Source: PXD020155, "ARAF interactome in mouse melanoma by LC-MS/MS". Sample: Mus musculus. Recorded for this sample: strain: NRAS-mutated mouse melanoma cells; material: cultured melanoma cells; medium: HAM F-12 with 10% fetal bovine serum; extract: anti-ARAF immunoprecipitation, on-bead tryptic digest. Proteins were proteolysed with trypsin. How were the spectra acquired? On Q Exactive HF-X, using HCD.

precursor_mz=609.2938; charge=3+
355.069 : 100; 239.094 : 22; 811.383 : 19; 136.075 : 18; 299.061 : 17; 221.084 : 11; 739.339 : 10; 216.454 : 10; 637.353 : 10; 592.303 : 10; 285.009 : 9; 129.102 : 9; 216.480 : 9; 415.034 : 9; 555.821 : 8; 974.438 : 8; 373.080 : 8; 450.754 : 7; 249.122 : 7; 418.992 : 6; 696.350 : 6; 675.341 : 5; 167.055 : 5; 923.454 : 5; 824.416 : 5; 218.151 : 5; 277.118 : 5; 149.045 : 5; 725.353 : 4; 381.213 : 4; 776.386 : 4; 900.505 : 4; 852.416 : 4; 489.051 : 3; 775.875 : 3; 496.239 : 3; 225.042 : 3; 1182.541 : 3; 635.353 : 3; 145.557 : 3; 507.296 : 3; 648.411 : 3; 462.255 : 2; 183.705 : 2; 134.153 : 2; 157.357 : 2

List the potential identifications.
KTTGFGM[Oxidation]IYDSLDYAK
Probability: 0.99

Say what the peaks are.
129.102	y1-H2O+
136.075	immonium Y
218.151	y2+
381.213	y3+
496.239	y4+
592.303	b6+
675.341	b7-CH4SO+
696.350	y6+
739.339	b7+
811.383	y7+
852.416	b8+
974.438	y8+

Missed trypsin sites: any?
1 left uncut: after K1.

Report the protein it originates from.
Small ribosomal subunit protein eS24 (Rps24, P62849), residues 68 to 83.